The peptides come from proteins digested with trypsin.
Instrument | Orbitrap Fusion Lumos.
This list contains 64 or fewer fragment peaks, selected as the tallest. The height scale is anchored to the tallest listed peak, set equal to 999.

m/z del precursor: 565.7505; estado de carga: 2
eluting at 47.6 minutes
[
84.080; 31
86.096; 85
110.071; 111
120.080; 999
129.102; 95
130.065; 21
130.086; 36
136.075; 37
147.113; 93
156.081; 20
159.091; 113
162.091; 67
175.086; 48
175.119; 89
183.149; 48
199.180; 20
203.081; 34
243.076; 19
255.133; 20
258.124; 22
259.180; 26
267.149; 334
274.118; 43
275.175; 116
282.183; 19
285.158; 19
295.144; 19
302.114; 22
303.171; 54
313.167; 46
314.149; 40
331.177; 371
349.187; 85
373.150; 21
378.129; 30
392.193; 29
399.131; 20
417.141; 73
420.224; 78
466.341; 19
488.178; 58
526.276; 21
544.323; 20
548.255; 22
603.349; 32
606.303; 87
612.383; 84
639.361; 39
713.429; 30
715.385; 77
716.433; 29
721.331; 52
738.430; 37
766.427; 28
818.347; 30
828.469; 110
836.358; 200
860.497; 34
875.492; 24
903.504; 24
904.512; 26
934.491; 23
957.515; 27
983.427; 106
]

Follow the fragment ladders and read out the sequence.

From precursor m/z 565.7505 and charge 2+, the neutral mass comes to 1129.486 Da.

y ladder (C-terminus first), start = water + proton (19.018):
y1 147.113: +128.095 = K
y? 349.187: +202.074 = a mass that would fit A + M, or D + S
y? 420.224: +71.037 = A
y? 606.303: +186.079 = W
y? 721.331: +115.028 = D
y? 836.358: +115.027 = D
y? 983.427: +147.069 = F
Mass difference, last y ion to MH+: 147.07 = F

Sequence with mass gaps: FFDDWA(202.074 Da)K.

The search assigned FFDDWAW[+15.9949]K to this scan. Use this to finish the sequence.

Gap 202.074 -> W[+15.9949] (202.074)
Total: 1129.487 Da calculated, 1129.486 Da from the precursor.

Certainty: strong, 90%
Peak identities: {"y1": 147.113, "y2": 349.187, "y3": 420.224, "y4": 606.303, "y5": 721.331, "y6": 836.358, "y7": 983.427, "b2": 295.144, "y1-H2O": 129.102, "y1-NH3": 130.086, "y2-H2O": 331.177, "y6-H2O": 818.347, "a2": 267.149, "internal-WA": 258.124, "internal-AW[+15.9949]": 274.118, "internal-DW": 302.114, "internal-DWA": 373.150, "internal-FDD": 378.129, "internal-DDW": 417.141, "internal-DDWA": 488.178, "immonium K-NH3": 84.080, "immonium F": 120.080, "immonium W": 159.091}